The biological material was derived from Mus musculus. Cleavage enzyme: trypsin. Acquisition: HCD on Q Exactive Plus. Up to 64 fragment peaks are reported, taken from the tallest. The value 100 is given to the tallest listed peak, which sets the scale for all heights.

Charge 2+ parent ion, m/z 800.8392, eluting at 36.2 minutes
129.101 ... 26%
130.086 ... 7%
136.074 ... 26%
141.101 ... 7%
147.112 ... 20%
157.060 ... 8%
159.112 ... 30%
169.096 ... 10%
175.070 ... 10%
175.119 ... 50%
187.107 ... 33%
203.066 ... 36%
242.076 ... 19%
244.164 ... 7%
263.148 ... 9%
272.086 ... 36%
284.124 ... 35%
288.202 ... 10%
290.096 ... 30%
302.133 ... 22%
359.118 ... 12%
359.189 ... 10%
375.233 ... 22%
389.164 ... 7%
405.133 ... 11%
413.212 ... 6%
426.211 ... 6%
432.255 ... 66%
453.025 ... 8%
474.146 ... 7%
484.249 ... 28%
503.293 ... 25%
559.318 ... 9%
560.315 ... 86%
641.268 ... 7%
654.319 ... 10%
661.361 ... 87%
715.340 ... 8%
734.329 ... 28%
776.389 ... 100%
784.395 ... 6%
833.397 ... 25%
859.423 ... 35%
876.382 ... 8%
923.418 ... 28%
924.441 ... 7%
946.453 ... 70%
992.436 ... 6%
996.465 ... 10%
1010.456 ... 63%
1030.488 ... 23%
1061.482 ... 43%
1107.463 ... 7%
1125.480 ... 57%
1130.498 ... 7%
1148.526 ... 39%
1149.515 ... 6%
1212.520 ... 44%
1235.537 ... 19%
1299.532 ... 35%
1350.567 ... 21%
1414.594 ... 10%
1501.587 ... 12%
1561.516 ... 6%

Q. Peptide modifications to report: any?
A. Yes: oxidation on M8.

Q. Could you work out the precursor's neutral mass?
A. Applying (m/z − 1.00728) × 2 yields 1599.664 Da.

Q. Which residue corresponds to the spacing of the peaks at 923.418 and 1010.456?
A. The distance between the peaks is 87.038, which fits the residue mass of serine (S), 87.032.

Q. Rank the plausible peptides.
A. VSDSSDSM(+15.99)DTGAGSIR
Confidence in the match: very high

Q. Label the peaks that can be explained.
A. 157.060 = SS-H2O internal; 159.112 = a(2); 169.096 = b(2)-H2O; 175.070 = SS internal; 175.119 = y(1); 187.107 = b(2); 203.066 = SD internal; 272.086 = SDS-H2O internal; 284.124 = b(3)-H2O; 288.202 = y(2); 290.096 = SDS internal; 302.133 = b(3); 375.233 = y(3); 389.164 = b(4); 432.255 = y(4); 503.293 = y(5); 560.315 = y(6); 641.268 = y(13)-H2O 2+; 661.361 = y(7); 776.389 = y(8); 859.423 = y(9)-CH4SO; 923.418 = y(9); 946.453 = y(10)-CH4SO; 992.436 = y(10)-H2O; 1010.456 = y(10); 1061.482 = y(11)-CH4SO; 1107.463 = y(11)-H2O; 1125.480 = y(11); 1212.520 = y(12); 1299.532 = y(13); 1350.567 = y(14)-CH4SO; 1501.587 = y(15)

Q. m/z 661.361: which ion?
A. Ion: y(7). m/z: 661.361. Corresponds to the last 7 residues (TGAGSIR), charge 1+.

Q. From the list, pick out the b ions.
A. b2, b3 and b4.